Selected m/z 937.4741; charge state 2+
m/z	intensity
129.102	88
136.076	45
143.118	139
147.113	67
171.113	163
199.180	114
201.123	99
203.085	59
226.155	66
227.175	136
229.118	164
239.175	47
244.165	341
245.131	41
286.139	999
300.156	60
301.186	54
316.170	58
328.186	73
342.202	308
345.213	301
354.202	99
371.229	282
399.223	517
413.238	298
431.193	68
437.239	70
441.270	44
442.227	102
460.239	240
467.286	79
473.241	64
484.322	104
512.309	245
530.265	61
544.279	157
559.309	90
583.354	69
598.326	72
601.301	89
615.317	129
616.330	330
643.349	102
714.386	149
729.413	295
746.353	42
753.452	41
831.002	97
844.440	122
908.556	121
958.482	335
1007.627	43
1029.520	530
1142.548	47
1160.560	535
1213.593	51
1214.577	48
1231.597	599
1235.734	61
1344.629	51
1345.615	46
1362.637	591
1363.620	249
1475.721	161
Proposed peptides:
1. AVDLLMAMANDLGVDTPK, 0.99
Modifications: none | Formula: C80H136N20O27S2 | Calculated monoisotopic mass: 1872.9325 Da | Mass error: +0.6 ppm | Intensity explained: 80% | Bond coverage: 16 of 17 | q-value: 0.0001 | Protein match: Carbon monoxide dehydrogenase/acetyl-CoA synthase subunit beta (P27989) | Observed mass: 1872.934 Da
Fragment annotation: y1-H2O 129.102; a2 143.118; y1 147.113; b2 171.113; internal-LL-CO 199.180; internal-DL-CO 201.123; internal-MA 203.085; y2-H2O 226.155; internal-LL 227.175; internal-DL 229.118; y2 244.165; internal-LM 245.131; b3 286.139; internal-LMA 316.170; y3-NH3 328.186; internal-DLL 342.202; y3 345.213; a4 371.229; b4 399.223; internal-VDLL 441.270; y4-H2O 442.227; y4 460.239; internal-DLLM 473.241; b5 512.309; y5 559.309; y6 616.330; b6 643.349; b7 714.386; y7 729.413; y8 844.440; y9 958.482; y10 1029.520; y11-H2O 1142.548; y11 1160.560; y12-H2O 1213.593; y12-NH3 1214.577; y12 1231.597; y13-H2O 1344.629; y13-NH3 1345.615; y13 1362.637; y14 1475.721

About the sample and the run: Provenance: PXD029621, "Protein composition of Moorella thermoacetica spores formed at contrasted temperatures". The analysed material came from Moorella thermoacetica ATCC 39073. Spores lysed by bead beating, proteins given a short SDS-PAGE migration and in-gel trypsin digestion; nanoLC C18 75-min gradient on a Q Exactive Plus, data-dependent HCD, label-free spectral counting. The sample: strain: ATCC 39073; material: spores; treatment: sporulation at 55 °C; medium: meat liver agar; extract: total spore protein extract. Enzyme used for proteolysis: trypsin. Spectra were acquired by HCD fragmentation; the instrument was Exactive Plus.